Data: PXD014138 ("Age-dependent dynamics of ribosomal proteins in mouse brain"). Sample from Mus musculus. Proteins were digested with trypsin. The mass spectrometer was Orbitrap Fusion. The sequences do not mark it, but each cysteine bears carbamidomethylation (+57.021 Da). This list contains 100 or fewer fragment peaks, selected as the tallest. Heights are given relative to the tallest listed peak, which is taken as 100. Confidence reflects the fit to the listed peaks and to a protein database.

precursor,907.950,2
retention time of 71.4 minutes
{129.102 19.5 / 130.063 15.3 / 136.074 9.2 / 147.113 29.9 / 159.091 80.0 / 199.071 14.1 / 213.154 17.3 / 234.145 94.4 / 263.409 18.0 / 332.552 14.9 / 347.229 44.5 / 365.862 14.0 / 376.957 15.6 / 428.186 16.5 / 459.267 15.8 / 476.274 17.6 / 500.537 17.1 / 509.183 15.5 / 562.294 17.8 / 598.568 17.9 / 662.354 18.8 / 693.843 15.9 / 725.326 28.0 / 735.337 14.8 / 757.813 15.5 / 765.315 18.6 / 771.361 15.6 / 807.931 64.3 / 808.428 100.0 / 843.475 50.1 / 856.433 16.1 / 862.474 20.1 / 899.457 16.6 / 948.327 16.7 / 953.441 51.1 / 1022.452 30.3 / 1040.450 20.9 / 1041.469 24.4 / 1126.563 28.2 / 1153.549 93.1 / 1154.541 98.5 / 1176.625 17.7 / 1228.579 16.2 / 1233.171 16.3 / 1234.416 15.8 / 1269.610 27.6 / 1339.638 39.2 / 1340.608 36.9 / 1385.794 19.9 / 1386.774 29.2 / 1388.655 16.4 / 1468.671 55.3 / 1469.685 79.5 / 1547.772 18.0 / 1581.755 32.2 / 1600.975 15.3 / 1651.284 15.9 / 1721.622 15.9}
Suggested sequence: (+27.99)-GDARPAEIDSLWEISK
Confidence: tentative, 55%
Peak labels: [(129.102, "y1-H2O"), (147.113, "y1"), (159.091, "W immonium"), (234.145, "y2"), (347.229, "y3"), (428.186, "b4"), (476.274, "y4"), (662.354, "y5"), (725.326, "b7"), (807.931, "y14++"), (808.428, "y14++ 13C"), (856.433, "y15-H2O++"), (862.474, "y7"), (953.441, "b9"), (1022.452, "b10-H2O"), (1040.450, "b10"), (1153.549, "b11"), (1339.638, "b12"), (1468.671, "b13"), (1469.685, "b13 13C"), (1581.755, "b14")]